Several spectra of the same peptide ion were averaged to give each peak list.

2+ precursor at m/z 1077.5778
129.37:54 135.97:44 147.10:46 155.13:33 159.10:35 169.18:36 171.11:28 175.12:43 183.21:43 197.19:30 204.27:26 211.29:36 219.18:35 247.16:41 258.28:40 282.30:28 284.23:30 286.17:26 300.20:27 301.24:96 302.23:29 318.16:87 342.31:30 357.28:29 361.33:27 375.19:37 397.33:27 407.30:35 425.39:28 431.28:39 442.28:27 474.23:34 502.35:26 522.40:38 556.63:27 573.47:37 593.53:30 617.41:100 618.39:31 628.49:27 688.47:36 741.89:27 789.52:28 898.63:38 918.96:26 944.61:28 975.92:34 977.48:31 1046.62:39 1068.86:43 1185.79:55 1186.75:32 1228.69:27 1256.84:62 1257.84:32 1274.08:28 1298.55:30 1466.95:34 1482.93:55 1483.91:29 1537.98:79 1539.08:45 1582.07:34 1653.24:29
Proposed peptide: DMALAAVSMRPIPLAPIMEK
Confidence in the match: almost certain, 99%
Modified residues: none; Formula: C95H164N24O26S3; Bond coverage: 12 of 19
Peak labels:
129.37 54 ?
135.97 44 ?
147.10 46 y1
155.13 33 ?
159.10 35 ?
169.18 36 ?
171.11 28 ?
175.12 43 ?
183.21 43 ?
197.19 30 ?
204.27 26 ?
211.29 36 ?
219.18 35 a2
247.16 41 b2
258.28 40 ?
282.30 28 ?
284.23 30 ?
286.17 26 ?
300.20 27 b3-18
301.24 96 ?
302.23 29 ?
318.16 87 b3
342.31 30 ?
357.28 29 ?
361.33 27 ?
375.19 37 ?
397.33 27 ?
407.30 35 y3
425.39 28 ?
431.28 39 b4
442.28 27 ?
474.23 34 ?
502.35 26 b5
522.40 38 ?
556.63 27 ?
573.47 37 b6
593.53 30 ?
617.41 100 y5
618.39 31 y5 M+1
628.49 27 ?
688.47 36 y6
741.89 27 y13^2
789.52 28 ?
898.63 38 y8
918.96 26 y17^2
944.61 28 ?
975.92 34 ?
977.48 31 ?
1046.62 39 b10
1068.86 43 prec-18^2
1185.79 55 ?
1186.75 32 ?
1228.69 27 a12
1256.84 62 b12
1257.84 32 b12 M+1
1274.08 28 ?
1298.55 30 ?
1466.95 34 b14
1482.93 55 y13
1483.91 29 y13 M+1
1537.98 79 b15
1539.08 45 b15 M+1
1582.07 34 y14
1653.24 29 ?

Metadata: Organism(s): Zea mays. The spectra were recorded with HCD fragmentation. Fragment tolerance: 0.5 m/z.